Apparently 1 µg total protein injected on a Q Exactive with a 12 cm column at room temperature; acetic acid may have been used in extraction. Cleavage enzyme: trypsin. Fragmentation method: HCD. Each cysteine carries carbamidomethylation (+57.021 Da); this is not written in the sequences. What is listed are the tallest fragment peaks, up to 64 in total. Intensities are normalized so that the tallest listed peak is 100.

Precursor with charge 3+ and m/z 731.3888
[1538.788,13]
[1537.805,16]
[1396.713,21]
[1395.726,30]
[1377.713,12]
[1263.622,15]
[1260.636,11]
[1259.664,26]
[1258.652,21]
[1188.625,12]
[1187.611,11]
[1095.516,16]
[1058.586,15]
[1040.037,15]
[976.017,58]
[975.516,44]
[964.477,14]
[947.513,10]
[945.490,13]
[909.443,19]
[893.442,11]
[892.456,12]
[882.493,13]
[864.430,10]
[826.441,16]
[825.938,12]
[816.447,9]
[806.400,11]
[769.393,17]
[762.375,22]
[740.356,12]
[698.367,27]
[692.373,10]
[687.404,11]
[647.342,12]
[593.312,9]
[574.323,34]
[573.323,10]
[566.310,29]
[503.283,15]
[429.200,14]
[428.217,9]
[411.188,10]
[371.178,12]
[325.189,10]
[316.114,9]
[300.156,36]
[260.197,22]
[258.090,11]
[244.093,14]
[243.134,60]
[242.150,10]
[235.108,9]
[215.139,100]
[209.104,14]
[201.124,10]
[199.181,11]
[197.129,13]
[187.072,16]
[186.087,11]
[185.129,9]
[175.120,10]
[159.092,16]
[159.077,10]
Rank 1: LEGELLAAHAELEEIANELK (99%)
Formula: C96H158N24O34; Share of listed intensity explained: 67%; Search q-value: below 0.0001; Precursor neutral mass: 2191.145 Da
Assignments: 159.077 (int. EG-CO) | 185.129 (int. LA) | 186.087 (int. AN) | 187.072 (int. EG) | 209.104 (int. AH) | 215.139 (a2) | 243.134 (b2) | 244.093 (int. NE) | 260.197 (y2) | 300.156 (b3) | 316.114 (int. EGE) | 411.188 (b4-H2O) | 428.217 (int. EIAN) | 429.200 (b4) | 503.283 (y4) | 574.323 (y5) | 687.404 (y6) | 698.367 (y12++) | 769.393 (y14++) | 816.447 (y7) | 825.938 (y15++) | 826.441 (y15++ isotope) | 882.493 (y16++) | 945.490 (y8) | 975.516 (y18++) | 976.017 (y18++ isotope) | 1040.037 (y19++) | 1058.586 (y9) | 1187.611 (y10) | 1188.625 (y10 isotope) | 1258.652 (y11) | 1259.664 (y11 isotope) | 1377.713 (y12-H2O) | 1395.726 (y12) | 1537.805 (y14)